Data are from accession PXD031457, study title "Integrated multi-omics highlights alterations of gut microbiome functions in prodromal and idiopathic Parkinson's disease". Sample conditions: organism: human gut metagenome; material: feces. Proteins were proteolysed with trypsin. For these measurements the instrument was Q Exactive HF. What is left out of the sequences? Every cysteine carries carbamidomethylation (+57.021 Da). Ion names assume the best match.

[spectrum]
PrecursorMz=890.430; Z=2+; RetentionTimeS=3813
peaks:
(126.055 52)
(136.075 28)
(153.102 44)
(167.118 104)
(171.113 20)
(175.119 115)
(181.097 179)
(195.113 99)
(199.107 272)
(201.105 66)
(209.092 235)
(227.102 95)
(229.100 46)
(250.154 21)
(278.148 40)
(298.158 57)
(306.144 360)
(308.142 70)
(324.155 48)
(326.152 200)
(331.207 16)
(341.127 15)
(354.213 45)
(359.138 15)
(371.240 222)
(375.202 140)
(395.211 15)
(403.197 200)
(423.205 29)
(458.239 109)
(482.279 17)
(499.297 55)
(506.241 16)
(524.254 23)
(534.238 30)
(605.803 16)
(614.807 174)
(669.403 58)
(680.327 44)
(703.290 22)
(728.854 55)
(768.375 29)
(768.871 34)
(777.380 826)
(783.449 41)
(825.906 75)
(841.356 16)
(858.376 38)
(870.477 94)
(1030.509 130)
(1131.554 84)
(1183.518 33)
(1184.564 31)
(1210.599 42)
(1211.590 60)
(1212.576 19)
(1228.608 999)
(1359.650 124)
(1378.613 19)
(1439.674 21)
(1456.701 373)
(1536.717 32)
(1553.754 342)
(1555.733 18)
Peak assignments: 167.118 [internal PP-CO], 171.113 [internal GL], 175.119 [y1], 195.113 [internal PP], 199.107 [a2], 201.105 [internal PM-CO], 209.092 [b2-H2O], 227.102 [b2], 229.100 [internal PM], 306.144 [b3-H2O], 324.155 [b3], 326.152 [internal PPM], 341.127 [internal PTC-H2O], 354.213 [y3-NH3], 359.138 [internal PTC], 371.240 [y3], 403.197 [b4-H2O], 423.205 [internal PPPM], 499.297 [y4], 524.254 [internal PPMPT], 534.238 [b5-H2O], 605.803 [y11-H2O++], 614.807 [y11++], 669.403 [y6], 680.327 [y12++], 728.854 [y13++], 768.375 [y14-H2O++], 768.871 [y14-NH3++], 777.380 [y14++], 783.449 [y7], 825.906 [y15++], 870.477 [y8], 1030.509 [y9], 1131.554 [y10], 1210.599 [y11-H2O], 1211.590 [y11-NH3], 1228.608 [y11], 1359.650 [y12], 1439.674 [y13-NH3], 1456.701 [y13], 1536.717 [y14-NH3], 1553.754 [y14]
Assignment: EPPPMPTCSNGLQPVR (0.99)
Elemental formula: C75H122N22O24S2; Theoretical neutral mass: 1778.8444 Da; Share of listed intensity explained: 86%; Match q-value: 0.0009; Neutral mass: 1778.845 Da; Specificity: one end was not made by the enzyme; Residues whose order the peaks leave open: G11-L12, P14-V15